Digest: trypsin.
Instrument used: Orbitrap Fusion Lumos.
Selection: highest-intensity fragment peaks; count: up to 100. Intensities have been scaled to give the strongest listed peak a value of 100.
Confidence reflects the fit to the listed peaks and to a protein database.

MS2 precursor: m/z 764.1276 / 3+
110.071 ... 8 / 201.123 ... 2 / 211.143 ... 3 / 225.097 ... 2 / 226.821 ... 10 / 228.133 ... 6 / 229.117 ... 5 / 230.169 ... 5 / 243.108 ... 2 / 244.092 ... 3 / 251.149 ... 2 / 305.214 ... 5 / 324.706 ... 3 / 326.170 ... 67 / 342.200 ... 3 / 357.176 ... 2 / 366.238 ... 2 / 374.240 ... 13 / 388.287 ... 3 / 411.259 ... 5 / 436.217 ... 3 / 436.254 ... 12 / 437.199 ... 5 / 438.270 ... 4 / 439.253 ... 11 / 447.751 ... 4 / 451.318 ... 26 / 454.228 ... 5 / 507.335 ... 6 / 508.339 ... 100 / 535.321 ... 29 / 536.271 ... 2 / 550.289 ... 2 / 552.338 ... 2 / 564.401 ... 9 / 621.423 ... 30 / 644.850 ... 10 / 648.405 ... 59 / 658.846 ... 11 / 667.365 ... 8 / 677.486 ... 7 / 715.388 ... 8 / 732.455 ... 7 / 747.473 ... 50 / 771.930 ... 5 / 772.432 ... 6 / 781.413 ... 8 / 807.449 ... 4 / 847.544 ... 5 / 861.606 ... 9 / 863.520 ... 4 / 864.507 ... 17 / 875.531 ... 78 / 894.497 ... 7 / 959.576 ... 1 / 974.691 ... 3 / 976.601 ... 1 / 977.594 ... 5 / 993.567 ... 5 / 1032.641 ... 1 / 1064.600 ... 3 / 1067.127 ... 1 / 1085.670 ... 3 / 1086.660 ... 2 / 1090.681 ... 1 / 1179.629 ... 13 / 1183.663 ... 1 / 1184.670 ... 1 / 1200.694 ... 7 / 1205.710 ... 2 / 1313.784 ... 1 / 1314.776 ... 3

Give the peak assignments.
- y1 +K(tmtpro), 451.32
- y2 +L, 564.40
- y3 +L, 677.49
- y5 +LA, 861.61
- y6 +L, 974.69
- b3 +(tmtpro)-QSF, 667.37
- b4 +N, 781.41
- b5 +I, 894.50
- b6 +V, 993.57
- b7 +A, 1064.60
- b8 +D, 1179.63
- b9++ +H, 658.85
- b10++ +L, 715.39
- b11++ +L, 771.93
- b12++ +A, 807.45
- Imm-H, 110.07
- cleaved tag, 305.21
- b11++ M+1, 772.43

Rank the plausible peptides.
(tmtpro)-QSFNIVADHLLALLK(tmtpro) [confident]
Apparently also in the isolation window: (tmtpro)-MVIVQPLDLLNQIGK(tmtpro)/3 at m/z 763.80, with y2 508.34, b2 535.32, y3 621.42, b3 648.41, b4 747.47, y5 863.52, b5 875.53, y6 976.60, b7 1085.67, b8 1200.69, b9 1313.78